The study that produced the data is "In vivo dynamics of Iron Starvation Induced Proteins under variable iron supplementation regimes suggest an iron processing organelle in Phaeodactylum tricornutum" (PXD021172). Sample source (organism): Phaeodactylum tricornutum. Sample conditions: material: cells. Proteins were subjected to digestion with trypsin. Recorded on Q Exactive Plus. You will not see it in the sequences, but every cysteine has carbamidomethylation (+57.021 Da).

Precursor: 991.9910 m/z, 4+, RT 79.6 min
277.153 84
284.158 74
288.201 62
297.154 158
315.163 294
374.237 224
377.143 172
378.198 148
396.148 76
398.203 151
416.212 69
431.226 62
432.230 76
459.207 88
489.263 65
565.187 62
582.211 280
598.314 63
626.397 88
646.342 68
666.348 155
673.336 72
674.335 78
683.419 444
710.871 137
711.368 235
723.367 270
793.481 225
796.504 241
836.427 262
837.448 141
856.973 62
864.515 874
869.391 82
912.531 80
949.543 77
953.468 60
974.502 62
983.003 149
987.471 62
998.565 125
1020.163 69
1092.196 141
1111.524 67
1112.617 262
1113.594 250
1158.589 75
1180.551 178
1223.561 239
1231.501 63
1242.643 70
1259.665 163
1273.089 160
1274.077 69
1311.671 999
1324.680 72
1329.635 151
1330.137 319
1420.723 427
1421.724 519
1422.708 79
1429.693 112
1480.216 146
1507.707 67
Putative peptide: TYLNSLTNVTSIIVSHDSGLLNDCCTHILSFDNLK - 90%
Elemental formula: C171H274N46O58S2 | Bond coverage: 15 of 34 | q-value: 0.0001 | Protein's organism: Phaeodactylum tricornutum
Annotated peaks:
ion	m/z
y3	374.237
b3	378.198
y4	489.263
y11 2+	674.335
y6	723.367
y8	949.543
y25 3+	953.468
p-H2O 4+	987.471
y27 3+	1020.163
y19 2+	1111.524
y31 3+	1158.589
y21 2+	1223.561
y22 2+	1273.089
y23 2+	1329.635
y23 2+ iso1	1330.137
y25 2+	1429.693
y26 2+	1480.216
y12	1507.707